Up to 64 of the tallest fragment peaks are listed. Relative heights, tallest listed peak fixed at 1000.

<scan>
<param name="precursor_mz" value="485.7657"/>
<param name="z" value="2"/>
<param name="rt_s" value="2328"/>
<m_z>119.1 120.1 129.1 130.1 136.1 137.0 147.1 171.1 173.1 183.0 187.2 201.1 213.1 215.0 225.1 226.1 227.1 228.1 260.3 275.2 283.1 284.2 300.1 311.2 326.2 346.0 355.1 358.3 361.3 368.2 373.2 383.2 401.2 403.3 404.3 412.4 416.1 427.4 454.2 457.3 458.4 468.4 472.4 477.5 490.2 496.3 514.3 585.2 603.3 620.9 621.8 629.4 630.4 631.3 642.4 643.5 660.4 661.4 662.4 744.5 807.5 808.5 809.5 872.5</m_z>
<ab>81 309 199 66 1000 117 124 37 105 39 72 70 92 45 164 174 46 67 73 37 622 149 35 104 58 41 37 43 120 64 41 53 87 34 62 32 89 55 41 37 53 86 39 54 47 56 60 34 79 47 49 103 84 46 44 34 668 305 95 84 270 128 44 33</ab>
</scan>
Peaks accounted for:
147.1	y1
260.3	y2
361.3	y3
490.2	y4
603.3	y5
660.4	y6
807.5	y7
311.2	b2
368.2	b3
129.1	y1-H2O
472.4	y4-H2O
642.4	y6-H2O
283.1	a2
120.1	F immonium
661.4	y6 isotope
808.5	y7 isotope
Candidate peptides:
* YFGLETLK (99%)
Modified residues: none; Share of listed intensity explained: 44%; Bonds covered: 7 of 7; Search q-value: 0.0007; Protein's organism: Ruminiclostridium cellulolyticum; Termini: one end was not made by the enzyme; Order not fixed by the main ion series: none

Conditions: The proteins underwent trypsin digestion. The instrument in this experiment was LTQ Orbitrap Elite; ions were fragmented by HCD. MS2 resolution: low (0.5 m/z tolerance).